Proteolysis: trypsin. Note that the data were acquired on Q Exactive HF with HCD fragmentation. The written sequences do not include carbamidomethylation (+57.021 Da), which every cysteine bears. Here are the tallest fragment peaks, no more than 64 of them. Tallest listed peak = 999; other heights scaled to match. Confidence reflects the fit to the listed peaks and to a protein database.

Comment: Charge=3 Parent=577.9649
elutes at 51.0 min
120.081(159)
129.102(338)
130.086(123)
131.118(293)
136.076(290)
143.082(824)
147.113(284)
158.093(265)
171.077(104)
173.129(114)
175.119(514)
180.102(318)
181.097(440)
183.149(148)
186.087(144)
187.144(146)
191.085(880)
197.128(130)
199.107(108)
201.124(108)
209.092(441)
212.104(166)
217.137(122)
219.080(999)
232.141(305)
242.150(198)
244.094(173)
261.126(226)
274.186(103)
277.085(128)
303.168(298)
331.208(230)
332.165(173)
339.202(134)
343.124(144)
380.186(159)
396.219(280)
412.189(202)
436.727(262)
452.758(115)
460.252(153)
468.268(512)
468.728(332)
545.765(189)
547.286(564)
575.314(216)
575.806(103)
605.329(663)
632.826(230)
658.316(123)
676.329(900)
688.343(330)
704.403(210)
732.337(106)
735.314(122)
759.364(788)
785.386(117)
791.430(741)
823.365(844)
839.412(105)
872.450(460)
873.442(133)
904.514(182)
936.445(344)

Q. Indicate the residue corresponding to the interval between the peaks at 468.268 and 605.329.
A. The spacing comes out at 137.061. That corresponds to histidine (H), residue mass 137.059.

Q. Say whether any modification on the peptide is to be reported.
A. Modifications to report: none.

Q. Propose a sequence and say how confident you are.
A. EPLQDGSTISVHGHVR (almost certain)

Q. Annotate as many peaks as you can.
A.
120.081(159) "n/a"
129.102(338) "n/a"
130.086(123) "n/a"
131.118(293) "n/a"
136.076(290) "n/a"
143.082(824) "n/a"
147.113(284) "n/a"
158.093(265) "y(1)-NH3"
171.077(104) "n/a"
173.129(114) "n/a"
175.119(514) "y(1)"
180.102(318) "n/a"
181.097(440) "n/a"
183.149(148) "n/a"
186.087(144) "n/a"
187.144(146) "n/a"
191.085(880) "n/a"
197.128(130) "n/a"
199.107(108) "a(2)"
201.124(108) "n/a"
209.092(441) "b(2)-H2O"
212.104(166) "n/a"
217.137(122) "n/a"
219.080(999) "n/a"
232.141(305) "n/a"
242.150(198) "n/a"
244.094(173) "n/a"
261.126(226) "n/a"
274.186(103) "y(2)"
277.085(128) "n/a"
303.168(298) "y(5)²⁺"
331.208(230) "n/a"
332.165(173) "n/a"
339.202(134) "int. PLQ"
343.124(144) "n/a"
380.186(159) "n/a"
396.219(280) "y(7)²⁺"
412.189(202) "n/a"
436.727(262) "n/a"
452.758(115) "y(8)²⁺"
460.252(153) "n/a"
468.268(512) "y(4)"
468.728(332) "n/a"
545.765(189) "n/a"
547.286(564) "n/a"
575.314(216) "y(11)²⁺"
575.806(103) "n/a"
605.329(663) "y(5)"
632.826(230) "y(12)²⁺"
658.316(123) "n/a"
676.329(900) "n/a"
688.343(330) "y(13)-NH3²⁺"
704.403(210) "y(6)"
732.337(106) "n/a"
735.314(122) "n/a"
759.364(788) "n/a"
785.386(117) "n/a"
791.430(741) "y(7)"
823.365(844) "n/a"
839.412(105) "n/a"
872.450(460) "n/a"
873.442(133) "n/a"
904.514(182) "y(8)"
936.445(344) "n/a"

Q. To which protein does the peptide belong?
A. Galectin (lec-10, G5EBV4, Caenorhabditis elegans), residues 17 to 32.